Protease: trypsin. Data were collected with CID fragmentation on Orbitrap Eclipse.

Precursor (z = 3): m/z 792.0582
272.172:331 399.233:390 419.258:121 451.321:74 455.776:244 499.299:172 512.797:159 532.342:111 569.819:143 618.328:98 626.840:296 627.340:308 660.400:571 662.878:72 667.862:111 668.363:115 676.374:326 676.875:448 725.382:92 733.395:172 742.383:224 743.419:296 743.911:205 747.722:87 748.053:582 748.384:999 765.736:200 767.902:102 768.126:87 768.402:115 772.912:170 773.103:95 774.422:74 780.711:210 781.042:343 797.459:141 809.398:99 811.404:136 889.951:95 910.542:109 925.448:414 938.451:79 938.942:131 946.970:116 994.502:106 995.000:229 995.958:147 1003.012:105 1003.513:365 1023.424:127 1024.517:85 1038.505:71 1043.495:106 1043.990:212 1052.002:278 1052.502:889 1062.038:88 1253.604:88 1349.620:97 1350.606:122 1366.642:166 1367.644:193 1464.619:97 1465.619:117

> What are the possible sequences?
(tmtpro)-NIQHINNNVNS(ph)NENIPR
ID confidence: very high, 99%

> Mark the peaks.
272.17 is y2, 499.30 is y4, 742.38 is y6, 1023.42 is y8, 1464.62 is y12, 419.26 is b1, 532.34 is b2, 660.40 is b3, 797.46 is b4, 399.23 is b4^2, 910.54 is b5, 455.78 is b5^2, 512.80 is b6^2, 569.82 is b7^2, 626.84 is b8^2, 676.37 is b9^2, 733.40 is b10^2, 1052.00 is b15^2, 811.40 is y7-98, 925.45 is y8-98, 1024.52 is y9-98, 1366.64 is y12-98, 618.33 is b8-17^2, 667.86 is b9-17^2, 767.90 is b11-98^2, 1003.01 is b15-98^2, 1043.50 is b15-17^2, 627.34 is b8^2 M+1, 668.36 is b9-17^2 M+1, 676.88 is b9^2 M+1, 768.40 is b11-98^2 M+1, 1043.99 is b15-17^2 M+1, 1367.64 is y12-98 M+1, 1465.62 is y12 M+1

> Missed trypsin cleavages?
No site was missed.